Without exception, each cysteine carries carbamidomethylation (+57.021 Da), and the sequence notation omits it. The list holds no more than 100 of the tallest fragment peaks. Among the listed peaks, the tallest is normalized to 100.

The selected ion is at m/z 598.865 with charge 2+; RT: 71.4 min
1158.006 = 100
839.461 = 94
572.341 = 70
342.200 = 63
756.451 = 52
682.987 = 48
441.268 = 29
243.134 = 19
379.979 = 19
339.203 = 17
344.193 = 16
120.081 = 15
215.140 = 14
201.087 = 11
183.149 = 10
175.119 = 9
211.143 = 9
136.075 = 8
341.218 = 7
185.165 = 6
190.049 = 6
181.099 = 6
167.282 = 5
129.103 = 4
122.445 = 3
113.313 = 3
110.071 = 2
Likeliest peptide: (+27.99)-TIVVALPIQSK
Chance of being right: 0.40
Assignments: {"572.341": "y5", "756.451": "y7", "243.134": "b2", "342.200": "b3", "441.268": "b4", "129.103": "y1-18", "344.193": "y3-18", "215.140": "a2", "183.149": "int(LP-28)", "211.143": "int(LP)", "339.203": "int(PIQ)"}

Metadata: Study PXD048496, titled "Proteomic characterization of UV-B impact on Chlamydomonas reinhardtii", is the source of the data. The sample was obtained from Chlamydomonas reinhardtii. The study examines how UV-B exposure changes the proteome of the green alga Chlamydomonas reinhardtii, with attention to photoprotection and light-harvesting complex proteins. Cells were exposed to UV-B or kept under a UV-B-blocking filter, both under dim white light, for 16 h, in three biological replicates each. The sample: material: cells, membrane-enriched pellet; treatment: control (UV-B blocked); time: 16 h; medium: High Salt Medium. The sample was digested using trypsin. For these measurements the instrument was Q Exactive HF.